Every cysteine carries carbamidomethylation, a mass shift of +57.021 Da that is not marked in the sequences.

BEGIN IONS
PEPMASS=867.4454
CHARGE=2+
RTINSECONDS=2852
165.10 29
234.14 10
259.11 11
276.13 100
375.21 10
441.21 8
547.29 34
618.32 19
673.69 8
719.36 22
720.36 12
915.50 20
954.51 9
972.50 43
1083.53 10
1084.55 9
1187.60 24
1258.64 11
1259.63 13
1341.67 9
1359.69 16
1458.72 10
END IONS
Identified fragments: 234.14 -> y2 +SK, 618.32 -> y6, 719.36 -> y7 +T, 915.50 -> y9 +PV, 972.50 -> y10 +G, 1258.64 -> y13 +ASQ, 1359.69 -> y14 +T, 276.13 -> b2 +FQ, 375.21 -> b3 +V, 547.29 -> b5 +TA, 1187.60 -> b12, 954.51 -> y10-H2O, 1083.53 -> y11-NH3, 1341.67 -> y14-H2O, 259.11 -> b2-NH3
Sequence: FQVTASQGPVTAGQQSK, probability 99%
Calculated mass: 1732.8744 Da
Precursor mass error: +1.1 ppm
Matched intensity: 80%
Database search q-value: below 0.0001
Source protein: Uncharacterized protein (Rmet_5909, Q1LAQ8)
Species: Cupriavidus metallidurans
Neutral mass: 1732.876 Da
Stretches of unproven order: F1-Q2, S6-Q7, P9-V10, G13-Q15, S16-K17

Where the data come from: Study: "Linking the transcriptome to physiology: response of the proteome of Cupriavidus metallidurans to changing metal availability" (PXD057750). Taxon: Cupriavidus metallidurans CH34. Conditions of this sample: medium: Tris-buffered mineral salt medium with sodium gluconate. Proteins were proteolysed with trypsin. The spectra come from Orbitrap Exploris 480, and fragmentation was by HCD.